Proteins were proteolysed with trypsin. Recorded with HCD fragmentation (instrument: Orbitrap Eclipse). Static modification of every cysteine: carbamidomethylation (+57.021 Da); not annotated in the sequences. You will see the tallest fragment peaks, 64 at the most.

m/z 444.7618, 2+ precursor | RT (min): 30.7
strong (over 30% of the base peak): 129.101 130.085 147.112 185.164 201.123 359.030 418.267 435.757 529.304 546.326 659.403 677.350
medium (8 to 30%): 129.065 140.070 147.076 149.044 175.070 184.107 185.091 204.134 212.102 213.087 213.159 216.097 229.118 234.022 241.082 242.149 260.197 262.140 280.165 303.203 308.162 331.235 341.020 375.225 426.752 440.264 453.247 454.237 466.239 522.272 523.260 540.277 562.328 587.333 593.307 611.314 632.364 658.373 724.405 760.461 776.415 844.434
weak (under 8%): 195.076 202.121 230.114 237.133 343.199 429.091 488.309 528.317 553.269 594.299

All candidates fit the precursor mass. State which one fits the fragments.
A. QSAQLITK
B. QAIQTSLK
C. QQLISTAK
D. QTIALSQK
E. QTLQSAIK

E, i.e. QTLQSAIK.

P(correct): 0.99
Peak identities:
129.101	y1-H2O
130.085	y1-NH3
147.112	y1
201.123	y4-NH3++
202.121	a2
212.102	b2-H2O
213.087	b2-NH3
216.097	int QS
230.114	b2
242.149	int LQ
260.197	y2
331.235	y3
343.199	b3
418.267	y4
435.757	p-H2O++
453.247	b4-H2O
454.237	b4-NH3
528.317	y5-H2O
529.304	y5-NH3
540.277	b5-H2O
546.326	y5
611.314	b6-H2O
659.403	y6
724.405	b7-H2O
760.461	y7